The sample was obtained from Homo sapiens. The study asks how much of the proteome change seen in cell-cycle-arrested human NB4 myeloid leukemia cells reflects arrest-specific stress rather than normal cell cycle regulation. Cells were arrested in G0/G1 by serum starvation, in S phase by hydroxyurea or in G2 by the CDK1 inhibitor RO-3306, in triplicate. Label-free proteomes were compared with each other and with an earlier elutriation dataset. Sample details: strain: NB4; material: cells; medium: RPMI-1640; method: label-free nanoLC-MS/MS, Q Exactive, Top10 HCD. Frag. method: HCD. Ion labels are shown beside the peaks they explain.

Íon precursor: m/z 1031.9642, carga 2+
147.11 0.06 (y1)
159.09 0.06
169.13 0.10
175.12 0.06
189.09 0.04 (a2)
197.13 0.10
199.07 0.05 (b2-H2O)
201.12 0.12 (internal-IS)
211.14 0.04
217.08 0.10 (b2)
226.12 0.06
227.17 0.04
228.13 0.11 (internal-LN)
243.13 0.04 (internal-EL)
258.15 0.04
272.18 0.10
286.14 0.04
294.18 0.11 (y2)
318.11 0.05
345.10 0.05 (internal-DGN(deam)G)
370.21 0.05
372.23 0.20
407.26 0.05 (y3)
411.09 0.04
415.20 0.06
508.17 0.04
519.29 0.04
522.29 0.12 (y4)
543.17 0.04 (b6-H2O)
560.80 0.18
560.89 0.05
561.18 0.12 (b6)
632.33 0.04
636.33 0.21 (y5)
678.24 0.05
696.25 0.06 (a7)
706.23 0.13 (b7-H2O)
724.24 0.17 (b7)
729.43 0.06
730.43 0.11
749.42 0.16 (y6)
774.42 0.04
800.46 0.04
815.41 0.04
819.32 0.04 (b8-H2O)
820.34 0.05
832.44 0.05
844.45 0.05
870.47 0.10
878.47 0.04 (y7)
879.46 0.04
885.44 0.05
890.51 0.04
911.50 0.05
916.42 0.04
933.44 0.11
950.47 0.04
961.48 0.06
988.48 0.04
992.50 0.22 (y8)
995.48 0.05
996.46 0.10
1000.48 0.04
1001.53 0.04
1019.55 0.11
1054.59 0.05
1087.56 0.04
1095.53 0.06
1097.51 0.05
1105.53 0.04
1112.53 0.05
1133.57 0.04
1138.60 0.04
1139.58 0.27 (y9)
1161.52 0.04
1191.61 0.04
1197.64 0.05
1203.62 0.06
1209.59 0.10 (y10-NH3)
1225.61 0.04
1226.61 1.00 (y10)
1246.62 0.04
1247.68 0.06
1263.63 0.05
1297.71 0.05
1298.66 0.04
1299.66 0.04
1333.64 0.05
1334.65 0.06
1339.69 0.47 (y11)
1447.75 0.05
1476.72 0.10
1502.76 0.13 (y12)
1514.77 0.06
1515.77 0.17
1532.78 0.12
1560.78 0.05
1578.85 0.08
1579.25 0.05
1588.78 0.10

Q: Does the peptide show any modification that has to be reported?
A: Yes, the peptide carries deamidation on N5.

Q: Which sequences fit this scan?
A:
  DTDGN(deam)GYISFNELNDLFK - 99%

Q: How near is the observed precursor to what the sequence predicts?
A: Theory gives m/z 1031.9656; the error is then -1.4 ppm.

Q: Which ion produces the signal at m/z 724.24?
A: For m/z 724.24, the assignment is b7: the first 7 residues (DTDGNGY), charge 1+.

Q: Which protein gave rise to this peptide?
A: Plastin-2 (LCP1, P13796), residues 22 to 39.

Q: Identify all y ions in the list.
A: y1, y2, y3, y4, y5, y6, y7, y8, y9, y10, y11 and y12.